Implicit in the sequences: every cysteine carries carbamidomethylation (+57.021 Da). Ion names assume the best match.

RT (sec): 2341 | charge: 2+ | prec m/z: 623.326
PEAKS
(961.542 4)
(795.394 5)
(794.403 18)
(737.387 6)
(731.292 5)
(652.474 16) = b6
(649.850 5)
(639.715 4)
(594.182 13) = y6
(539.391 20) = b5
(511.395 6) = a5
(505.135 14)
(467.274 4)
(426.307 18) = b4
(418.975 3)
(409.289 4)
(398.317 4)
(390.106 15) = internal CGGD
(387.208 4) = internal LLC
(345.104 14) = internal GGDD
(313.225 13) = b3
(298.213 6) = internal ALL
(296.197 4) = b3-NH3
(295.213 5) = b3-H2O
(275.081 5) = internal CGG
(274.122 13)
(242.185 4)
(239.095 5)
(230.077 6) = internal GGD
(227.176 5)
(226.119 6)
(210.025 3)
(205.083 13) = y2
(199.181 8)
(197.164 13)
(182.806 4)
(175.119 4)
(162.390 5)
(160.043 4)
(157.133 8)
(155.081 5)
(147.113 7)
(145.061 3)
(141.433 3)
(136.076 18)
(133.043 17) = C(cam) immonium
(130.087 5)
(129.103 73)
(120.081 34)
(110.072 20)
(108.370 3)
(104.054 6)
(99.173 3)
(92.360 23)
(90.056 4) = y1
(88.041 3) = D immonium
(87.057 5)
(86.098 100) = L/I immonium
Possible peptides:
  KALLLLCGGDDA	fairly confident, 90%
Formula: C53H92N14O18S | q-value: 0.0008

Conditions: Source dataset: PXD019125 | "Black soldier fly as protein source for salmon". Source species: Salmo salar. Recorded for this sample: material: skin mucus; time: 7 weeks of feeding. enzyme=trypsin. Setup: Q Exactive, HCD.